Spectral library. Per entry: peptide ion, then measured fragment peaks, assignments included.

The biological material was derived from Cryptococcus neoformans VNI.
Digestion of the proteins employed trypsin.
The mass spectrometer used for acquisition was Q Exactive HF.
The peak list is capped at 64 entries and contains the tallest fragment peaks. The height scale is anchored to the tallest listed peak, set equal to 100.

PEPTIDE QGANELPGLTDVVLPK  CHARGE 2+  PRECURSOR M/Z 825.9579
(483.182) 100 <b5-NH3>
(244.165) 86 <y2>
(613.295) 30 <b6>
(257.124) 24 <b3>
(357.248) 23 <y3>
(596.266) 23 <b6-NH3>
(186.087) 21 <b2>
(500.209) 19 <b5>
(354.139) 18 <b4-NH3>
(244.092) 13 <int(NE)>
(551.247) 12
(466.155) 11
(711.840) 11
(371.167) 11 <b4>
(568.272) 10
(357.176) 10 <int(NEL)>
(86.097) 10 <imm. L/I>
(585.300) 8 <a6>
(595.282) 8 <b6-H2O>
(240.097) 8 <b3-NH3>
(101.071) 8 <a1>
(555.383) 8 <y5>
(72.081) 8 <imm. V>
(578.253) 7
(485.234) 7
(226.155) 7 <y2-H2O>
(309.118) 6
(660.486) 6
(456.576) 6
(372.151) 6 <int(GANE)>
(908.040) 6
(326.146) 6
(772.461) 6
(579.243) 6
(158.024) 6
(129.102) 6 <y1-H2O>
(432.916) 5
(711.903) 5
(189.559) 5
(61.085) 5
(87.577) 5
(424.251) 5
(529.213) 5
(108.860) 5
(257.709) 5
(635.420) 5
(75.803) 5
(482.197) 5 <b5-H2O>
(789.683) 5
(106.742) 5
(119.848) 5
(64.913) 4
(90.464) 4
Confidence in the match: 0.99

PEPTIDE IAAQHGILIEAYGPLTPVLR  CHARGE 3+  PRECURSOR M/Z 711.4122
(86.097) 100 <imm. L/I>
(136.076) 57 <imm. Y>
(484.324) 32 <y4>
(795.507) 23 <y7>
(398.258) 21 <y7^2+>
(585.372) 18 <y5>
(70.066) 17 <imm. P>
(120.081) 14
(72.081) 14 <imm. V>
(852.529) 12 <y8>
(102.055) 10 <imm. E>
(523.803) 9 <b10^2+>
(199.144) 9
(183.149) 8 <int(PL-CO)>
(265.154) 8
(175.119) 8 <y1>
(559.322) 7 <b11^2+>
(804.470) 7 <b8>
(211.144) 7 <int(PL)>
(509.243) 7
(691.388) 7 <b7>
(315.166) 7
(701.865) 6
(155.081) 6 <int(GP)>
(369.213) 6 <int(GPLT)>
(426.767) 6 <y8^2+>
(339.203) 6
(268.166) 5 <int(GPL)>
(262.151) 5
(199.180) 5 <int(IL-CO)>
(243.134) 5 <int(IE)>
(207.113) 4 <int(AY-CO)>
(389.251) 4 <y7-H2O^2+>
(201.087) 4 <int(EA)>
(304.058) 4
(227.175) 4 <int(IL)>
(235.107) 4 <int(AY)>
(698.453) 4 <y6>
(201.123) 4
(502.779) 4
(245.095) 4
(185.128) 4 <b2>
(312.191) 3 <int(PLT)>
(171.149) 3
(314.171) 3 <int(IEA)>
(343.160) 3
(417.762) 3 <y8-H2O^2+>
(312.227) 3
(219.112) 3
(129.066) 3
(129.102) 3
(127.087) 3 <int(GP-CO)>
(215.138) 3 <int(LT)>
(84.045) 3 <imm. E-H2O>
(341.219) 3 <y6-NH3^2+>
(229.154) 3
(197.129) 3 <int(PV)>
(401.217) 3
(357.213) 3
(453.289) 3
(74.061) 2 <imm. T>
(452.284) 2
(419.228) 2
(356.217) 2 <int(LIE)>
Confidence in the match: 0.99

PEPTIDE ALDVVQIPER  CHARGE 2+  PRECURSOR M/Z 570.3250
(157.134) 100 <a2>
(300.155) 81 <b3>
(401.214) 65 <y3>
(642.357) 58 <y5>
(185.128) 54 <b2>
(741.425) 42 <y6>
(399.224) 41 <b4>
(120.081) 39
(371.229) 30 <a4>
(86.097) 28 <imm. L/I>
(514.298) 28 <y4>
(213.098) 22
(267.149) 21
(187.108) 18 <int(DV-CO)>
(498.292) 12 <b5>
(215.103) 10 <int(DV)>
(385.208) 9
(955.520) 8 <y8>
(72.081) 8 <imm. V>
(295.144) 8
(175.119) 8 <y1>
(563.782) 7
(470.298) 6 <a5>
(626.350) 6 <b6>
(840.495) 6 <y7>
(228.134) 4 <int(VQ)>
(314.170) 4 <int(DVV)>
(229.118) 4 <int(LD)>
(199.144) 4 <int(VV)>
(625.331) 4 <y5-NH3>
(213.108) 4
(328.187) 3 <int(LDV)>
(277.119) 3
(384.187) 3 <y3-NH3>
(248.161) 3
(624.347) 3 <y5-H2O>
(739.434) 3 <b7>
(442.229) 3 <int(DVVQ)>
(354.202) 3
(74.061) 2
(453.270) 2
(171.149) 2 <int(VV-CO)>
(327.203) 2 <int(VVQ)>
(227.103) 2 <int(PE)>
(147.113) 2
(555.311) 2
(427.254) 2 <int(LDVV)>
(698.330) 2
(70.066) 2 <imm. P>
(640.367) 2
(171.113) 2
(239.175) 2
(187.071) 2
(242.113) 2
(452.287) 2
(213.083) 2
(130.086) 2
(267.134) 2
(129.102) 2
(228.170) 1
(159.076) 1
(288.119) 1
(55.952) 1
(242.149) 1 <int(QI)>
Confidence in the match: 0.99